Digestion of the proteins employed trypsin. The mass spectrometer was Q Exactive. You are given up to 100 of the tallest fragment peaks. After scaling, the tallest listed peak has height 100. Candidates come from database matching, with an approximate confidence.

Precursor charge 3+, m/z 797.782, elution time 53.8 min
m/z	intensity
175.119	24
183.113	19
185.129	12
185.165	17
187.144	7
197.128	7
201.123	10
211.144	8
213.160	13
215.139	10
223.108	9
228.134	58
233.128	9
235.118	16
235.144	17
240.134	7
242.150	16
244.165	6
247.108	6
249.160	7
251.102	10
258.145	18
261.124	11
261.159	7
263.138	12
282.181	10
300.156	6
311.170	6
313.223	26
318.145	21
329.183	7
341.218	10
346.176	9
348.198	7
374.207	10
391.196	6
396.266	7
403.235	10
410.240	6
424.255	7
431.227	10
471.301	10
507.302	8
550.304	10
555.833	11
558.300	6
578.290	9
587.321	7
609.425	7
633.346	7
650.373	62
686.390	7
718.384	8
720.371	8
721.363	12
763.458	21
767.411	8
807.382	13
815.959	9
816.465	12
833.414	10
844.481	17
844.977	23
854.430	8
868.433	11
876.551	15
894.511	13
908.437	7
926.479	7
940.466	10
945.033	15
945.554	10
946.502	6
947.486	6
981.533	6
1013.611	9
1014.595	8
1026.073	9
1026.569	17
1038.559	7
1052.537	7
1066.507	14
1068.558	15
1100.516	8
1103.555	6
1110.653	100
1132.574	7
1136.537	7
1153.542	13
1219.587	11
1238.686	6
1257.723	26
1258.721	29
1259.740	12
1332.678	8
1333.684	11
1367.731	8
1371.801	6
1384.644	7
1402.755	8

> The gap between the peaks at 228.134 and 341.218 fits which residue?
The peaks are 113.084 apart, matching leucine or isoleucine (L/I) with residue mass 113.084.

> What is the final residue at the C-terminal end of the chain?
R (arginine).

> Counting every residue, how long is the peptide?
The peptide has 21 residues.

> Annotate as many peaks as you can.
175.119 y(1) | 650.373 y(5) | 763.458 y(6) | 876.551 y(7) | 1013.611 y(8) | 507.302 y(8)^2+ | 1110.653 y(9) | 555.833 y(9)^2+ | 1257.723 y(10) | 815.959 y(13)^2+ | 844.481 y(14)^2+ | 1026.073 y(17)^2+ | 228.134 b(3) | 341.218 b(4) | 633.346 y(5)-17 | 587.321 b(6)-18 | 686.390 b(7)-18 | 313.223 a(4) | 240.134 int(TVG-18) | 242.150 int(GAI) | 258.145 int(TVG) | 318.145 int(GPY) | 374.207 int(PYL) | 431.227 int(GPYL) | 816.465 y(13)^2+ 13C | 844.977 y(14)^2+ 13C | 1026.569 y(17)^2+ 13C | 1258.721 y(10) 13C

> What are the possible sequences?
VGAIYTVGPYLFPHLIPQLHR
Probability: 99%
Also possible: nothing close